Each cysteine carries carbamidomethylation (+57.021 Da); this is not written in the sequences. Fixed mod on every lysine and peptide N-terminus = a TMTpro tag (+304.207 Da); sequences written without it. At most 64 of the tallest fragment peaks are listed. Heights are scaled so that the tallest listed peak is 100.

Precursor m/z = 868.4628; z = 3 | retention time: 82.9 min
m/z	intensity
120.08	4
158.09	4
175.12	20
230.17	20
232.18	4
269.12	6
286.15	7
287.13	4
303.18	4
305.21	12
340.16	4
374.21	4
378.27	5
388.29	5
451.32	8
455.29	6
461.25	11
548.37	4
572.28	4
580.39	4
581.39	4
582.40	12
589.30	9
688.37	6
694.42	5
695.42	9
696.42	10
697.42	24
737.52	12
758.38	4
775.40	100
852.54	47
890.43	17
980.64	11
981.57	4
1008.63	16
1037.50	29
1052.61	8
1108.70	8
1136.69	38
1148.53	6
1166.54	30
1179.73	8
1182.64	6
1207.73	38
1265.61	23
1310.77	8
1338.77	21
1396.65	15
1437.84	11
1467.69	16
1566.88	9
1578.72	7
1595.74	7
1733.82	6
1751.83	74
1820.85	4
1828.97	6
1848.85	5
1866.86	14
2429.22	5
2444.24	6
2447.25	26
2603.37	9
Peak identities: 120.08 -> imm F; 158.09 -> y1-NH3; 175.12 -> y1; 269.12 -> int(QSA-H2O); 286.15 -> y2-NH3; 287.13 -> int(QSA); 303.18 -> y2; 305.21 -> intact tag; 374.21 -> y3; 455.29 -> b3++; 461.25 -> y4; 572.28 -> y5-NH3; 589.30 -> y5; 688.37 -> y6; 737.52 -> b1; 758.38 -> y7-NH3; 775.40 -> y7; 852.54 -> b2; 890.43 -> y8; 980.64 -> a4; 1008.63 -> b4; 1037.50 -> y9; 1108.70 -> a5; 1136.69 -> b5; 1148.53 -> y10-H2O; 1166.54 -> y10; 1179.73 -> a6; 1207.73 -> b6; 1265.61 -> y11; 1310.77 -> a7; 1338.77 -> b7; 1396.65 -> y12; 1437.84 -> b8; 1467.69 -> y13; 1566.88 -> b9; 1578.72 -> y14-NH3; 1595.74 -> y14; 1733.82 -> y16-H2O; 1751.83 -> y16; 1828.97 -> b11; 1848.85 -> y17-H2O; 1866.86 -> y17; 2603.37 -> prec
Best hit: KN(+0.98)GVQAMVEFDSVQSAQR (prob. 99%)
Modifications: deamidation on N2
Chemical formula: C99[13C]14H185N27[15N]4O36S
Calculated monoisotopic mass: 2602.3670 Da
Error: -0.2 ppm
Explained intensity: 80%
Bonds covered: 17 of 17
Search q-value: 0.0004
Protein: Heterogeneous nuclear ribonucleoprotein L (Hnrnpl, Q8R081)
Location: 226-243
Species: Mus musculus
Residues whose order the peaks leave open: none

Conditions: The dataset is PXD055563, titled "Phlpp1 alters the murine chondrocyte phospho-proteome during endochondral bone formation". Organism(s): Mus musculus. The sample: material: chondrocytes; extract: total protein (unenriched); fraction: 04. Cleavage enzyme: trypsin. Spectra from Orbitrap Fusion Lumos.